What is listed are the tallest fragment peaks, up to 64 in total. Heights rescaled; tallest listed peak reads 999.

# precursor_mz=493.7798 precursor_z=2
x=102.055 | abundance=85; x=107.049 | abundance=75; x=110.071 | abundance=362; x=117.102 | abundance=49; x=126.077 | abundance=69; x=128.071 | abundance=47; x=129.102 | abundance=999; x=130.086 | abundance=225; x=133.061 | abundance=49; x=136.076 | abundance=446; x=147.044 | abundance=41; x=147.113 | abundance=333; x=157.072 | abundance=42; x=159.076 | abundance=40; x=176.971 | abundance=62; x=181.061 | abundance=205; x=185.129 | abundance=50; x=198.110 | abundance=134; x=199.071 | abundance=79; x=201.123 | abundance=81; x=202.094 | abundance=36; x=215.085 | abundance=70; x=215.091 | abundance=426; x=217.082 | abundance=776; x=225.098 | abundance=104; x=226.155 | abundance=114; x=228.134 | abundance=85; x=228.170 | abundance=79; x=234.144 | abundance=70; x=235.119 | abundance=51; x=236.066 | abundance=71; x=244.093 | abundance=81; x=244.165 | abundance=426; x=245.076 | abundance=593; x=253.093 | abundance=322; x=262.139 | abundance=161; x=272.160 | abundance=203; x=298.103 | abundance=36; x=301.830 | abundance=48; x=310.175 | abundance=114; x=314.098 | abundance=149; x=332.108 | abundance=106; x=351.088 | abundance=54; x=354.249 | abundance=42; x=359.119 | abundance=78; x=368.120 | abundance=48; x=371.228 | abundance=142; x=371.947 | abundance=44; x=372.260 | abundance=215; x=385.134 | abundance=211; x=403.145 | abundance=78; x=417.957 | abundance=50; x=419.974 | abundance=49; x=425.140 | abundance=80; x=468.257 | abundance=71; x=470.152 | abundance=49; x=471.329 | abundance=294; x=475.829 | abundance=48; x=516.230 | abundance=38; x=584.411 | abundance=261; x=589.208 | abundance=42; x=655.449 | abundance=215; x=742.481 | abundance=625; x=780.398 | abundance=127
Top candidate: DESALVKPK
Confidence: 0.99
Molecular formula: C43H75N11O15; Share of listed intensity explained: 60%; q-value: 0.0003; Species: Synechocystis sp.; Order not fixed by the main ion series: D1-E2
Interpreted peaks:
102.055,imm E
129.102,y1-H2O
130.086,y1-NH3
147.113,y1
159.076,int SA
185.129,int AL
217.082,a2
226.155,y2-H2O
228.170,int VK
244.165,y2
245.076,b2
272.160,int SAL
314.098,b3-H2O
332.108,b3
354.249,y3-H2O
371.228,int SALV
372.260,y3
385.134,b4-H2O
403.145,b4
471.329,y4
516.230,b5
584.411,y5
655.449,y6
742.481,y7

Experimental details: Origin (species): Synechocystis sp. PCC 6803. The sample: strain: PCC 6803 wild type; material: cells; genotype: wild type carrying rhamnose-inducible FLAG-tagged protein plasmid; medium: CD medium, high-density cultivation; time: 24 h after rhamnose induction; extract: anti-FLAG co-immunoprecipitation eluate. The protein sample was treated with trypsin for digestion. Recorded on Q Exactive HF. Fragment m/z values are singly charged equivalents where a charge could be assigned, and as recorded otherwise.